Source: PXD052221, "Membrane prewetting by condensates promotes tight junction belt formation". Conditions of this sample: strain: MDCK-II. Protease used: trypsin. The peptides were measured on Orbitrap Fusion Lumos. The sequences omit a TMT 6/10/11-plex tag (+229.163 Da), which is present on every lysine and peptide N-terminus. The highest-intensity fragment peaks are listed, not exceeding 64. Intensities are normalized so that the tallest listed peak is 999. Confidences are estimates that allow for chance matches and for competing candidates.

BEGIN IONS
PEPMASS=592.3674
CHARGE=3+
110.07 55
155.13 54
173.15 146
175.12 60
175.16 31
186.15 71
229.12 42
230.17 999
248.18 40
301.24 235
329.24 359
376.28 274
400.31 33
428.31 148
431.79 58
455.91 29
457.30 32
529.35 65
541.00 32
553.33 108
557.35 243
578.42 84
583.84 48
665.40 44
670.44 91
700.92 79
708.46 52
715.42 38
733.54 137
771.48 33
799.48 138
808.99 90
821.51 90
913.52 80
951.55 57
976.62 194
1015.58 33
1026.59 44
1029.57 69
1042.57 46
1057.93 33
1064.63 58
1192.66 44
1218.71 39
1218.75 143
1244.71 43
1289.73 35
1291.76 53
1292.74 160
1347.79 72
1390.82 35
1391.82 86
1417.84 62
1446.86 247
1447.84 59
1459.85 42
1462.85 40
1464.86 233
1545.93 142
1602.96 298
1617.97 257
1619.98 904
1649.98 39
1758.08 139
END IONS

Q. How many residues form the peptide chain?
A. 9 residues long.

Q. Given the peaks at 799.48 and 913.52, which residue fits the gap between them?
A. The gap is 114.04, which matches asparagine (N), residue mass 114.04.

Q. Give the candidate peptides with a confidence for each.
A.
1. VVELENEKK | 99%

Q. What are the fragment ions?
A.
230.17 → whole tag
329.24 → b1
376.28 → y1
1446.86 → y8
557.35 → b3
301.24 → a1
976.62 → y4
428.31 → b2
1218.75 → y6
799.48 → b5
733.54 → y2
553.33 → y5++
670.44 → b4
913.52 → b6
1347.79 → y7
529.35 → a3
431.79 → y3++
1042.57 → b7
665.40 → y7-H2O++
715.42 → y8-NH3++
771.48 → a5
400.31 → a2

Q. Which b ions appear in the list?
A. b1, b2, b3, b4, b5, b6 and b7.

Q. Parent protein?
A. Golgin B1 (GOLGB1, A0A8I3P7Z4), residues 484 to 492 (other genes whose proteins hold it: 9).

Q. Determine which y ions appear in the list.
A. y1, y2, y3, y4, y5, y6, y7 and y8.

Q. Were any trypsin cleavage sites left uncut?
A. 1, on the C-terminal side of K8.